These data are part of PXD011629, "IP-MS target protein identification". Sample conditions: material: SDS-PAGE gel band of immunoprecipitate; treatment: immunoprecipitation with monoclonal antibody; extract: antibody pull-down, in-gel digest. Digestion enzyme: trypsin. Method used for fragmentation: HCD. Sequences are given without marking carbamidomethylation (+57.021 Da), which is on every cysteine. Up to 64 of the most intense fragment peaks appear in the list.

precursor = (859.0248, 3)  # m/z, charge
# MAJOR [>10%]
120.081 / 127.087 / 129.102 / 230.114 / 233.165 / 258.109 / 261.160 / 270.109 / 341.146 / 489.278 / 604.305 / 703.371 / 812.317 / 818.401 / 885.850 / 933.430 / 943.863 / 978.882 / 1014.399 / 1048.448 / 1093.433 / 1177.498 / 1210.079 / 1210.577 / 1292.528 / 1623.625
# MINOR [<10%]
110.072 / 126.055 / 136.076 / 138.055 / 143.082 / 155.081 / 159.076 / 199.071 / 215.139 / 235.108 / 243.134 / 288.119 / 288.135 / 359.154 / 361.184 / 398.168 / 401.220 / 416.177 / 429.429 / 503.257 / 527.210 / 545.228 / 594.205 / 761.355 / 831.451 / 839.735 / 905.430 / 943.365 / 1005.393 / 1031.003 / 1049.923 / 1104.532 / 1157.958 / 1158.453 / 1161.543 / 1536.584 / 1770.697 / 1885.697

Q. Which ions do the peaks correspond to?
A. 120.081 is immonium F, 129.102 is y1-H2O, 143.082 is AA internal, 159.076 is SA internal, 215.139 is LE-CO internal, 230.114 is SAA internal, 233.165 is a2, 235.108 is FS internal, 243.134 is LE internal, 258.109 is AAD internal, 261.160 is b2, 270.109 is ESA-H2O internal, 288.119 is ESA internal, 359.154 is ESAA internal, 489.278 is y4, 604.305 is y5, 703.371 is y6, 812.317 is y14^2, 818.401 is y7, 885.850 is y15^2, 933.430 is y8, 943.365 is y16^2, 943.863 is y16^2 isotope, 978.882 is y17^2, 1005.393 is y18-H2O^2, 1014.399 is y18^2, 1048.448 is y9, 1049.923 is y19^2, 1093.433 is y20^2, 1157.958 is y21^2, 1158.453 is y21^2 isotope, 1177.498 is y10, 1292.528 is y11, 1536.584 is y13, 1623.625 is y14, 1770.697 is y15

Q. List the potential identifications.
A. {"FLESAAADFSDEDEDDDVDGREK": "99%"}

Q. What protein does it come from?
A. Striatin (STRN, O43815, Homo sapiens), residues 236 to 258.

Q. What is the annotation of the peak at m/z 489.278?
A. m/z 489.278 represents y4, namely the last 4 residues (GREK), charge 1+.

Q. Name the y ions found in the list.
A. y4, y5, y6, y7, y8, y9, y10, y11, y13, y14, y15, y16, y17, y18, y19, y20 and y21.